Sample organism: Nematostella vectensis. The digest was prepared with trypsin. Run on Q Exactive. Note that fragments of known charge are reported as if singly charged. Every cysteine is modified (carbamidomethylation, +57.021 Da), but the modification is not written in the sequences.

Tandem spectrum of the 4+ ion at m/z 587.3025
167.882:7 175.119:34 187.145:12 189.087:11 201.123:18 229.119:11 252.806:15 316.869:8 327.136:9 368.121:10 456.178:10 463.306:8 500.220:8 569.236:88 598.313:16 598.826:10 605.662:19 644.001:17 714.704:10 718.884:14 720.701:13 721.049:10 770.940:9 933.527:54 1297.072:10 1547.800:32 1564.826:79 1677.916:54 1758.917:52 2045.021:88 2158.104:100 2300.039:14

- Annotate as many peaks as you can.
  175.12: y1; 189.09: b2; 201.12: int. SL; 229.12: int. ID; 368.12: int. DDH; 598.31: y10^2; 605.66: y15^3; 644.00: y16^3; 718.88: y12^2; 933.53: y8; 1547.80: y13-NH3; 1564.83: y13; 1677.92: y14; 2045.02: y17; 2158.10: y18

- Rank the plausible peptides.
  STIDDHIQQLFDALMSSLRR 99%

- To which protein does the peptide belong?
  Cytoplasmic dynein 2 heavy chain 1 (NEMVEDRAFT_v1g244113, A7SBE7), residues 927 to 946 (not unique: other genes encoding it, 1).

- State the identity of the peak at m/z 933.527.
  You are looking at y8 at m/z 933.527, which corresponds to the last 8 residues (ALMSSLRR), charge 1+.

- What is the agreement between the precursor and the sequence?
  The expected m/z is 587.3022, making the error +0.5 ppm.

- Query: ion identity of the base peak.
  The m/z 2158.104 peak is y18, meaning the last 18 residues (IDDHIQQLFDALMSSLRR), charge 1+.